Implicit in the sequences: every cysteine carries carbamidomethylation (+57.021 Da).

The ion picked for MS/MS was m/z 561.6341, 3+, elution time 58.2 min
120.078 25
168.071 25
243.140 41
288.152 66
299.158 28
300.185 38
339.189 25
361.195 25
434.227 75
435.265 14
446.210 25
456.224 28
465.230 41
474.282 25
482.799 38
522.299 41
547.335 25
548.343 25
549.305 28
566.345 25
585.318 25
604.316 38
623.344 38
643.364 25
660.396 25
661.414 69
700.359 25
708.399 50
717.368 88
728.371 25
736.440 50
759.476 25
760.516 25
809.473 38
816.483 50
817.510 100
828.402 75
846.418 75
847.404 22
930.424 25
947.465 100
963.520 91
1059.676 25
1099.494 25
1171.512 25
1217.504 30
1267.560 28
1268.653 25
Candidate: QGIVPAGLTENELWR, 0.90
Modifications: none
Molecular formula: C75H119N21O23
Theoretical neutral mass: 1681.8788 Da
Precursor error: +1.0 ppm
Matched intensity: 31%
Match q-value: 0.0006
Source protein: Sideroflexin-1 (Sfxn1, Q99JR1)
Residues: 56-70
Species: Mus musculus
Observed mass: 1681.880 Da
Interpreted peaks: 361.20 = y2; 465.23 = y7-18^2; 474.28 = y3; 549.31 = b6-17; 585.32 = y4-18; 623.34 = b7; 717.37 = y5; 736.44 = b8; 828.40 = y6-18; 846.42 = y6; 930.42 = y7-17; 947.47 = y7

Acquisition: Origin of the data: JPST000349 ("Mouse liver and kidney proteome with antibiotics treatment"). The origin of the sample is Mus musculus. The protease used was trypsin. What were the spectra measured on? TripleTOF 5600.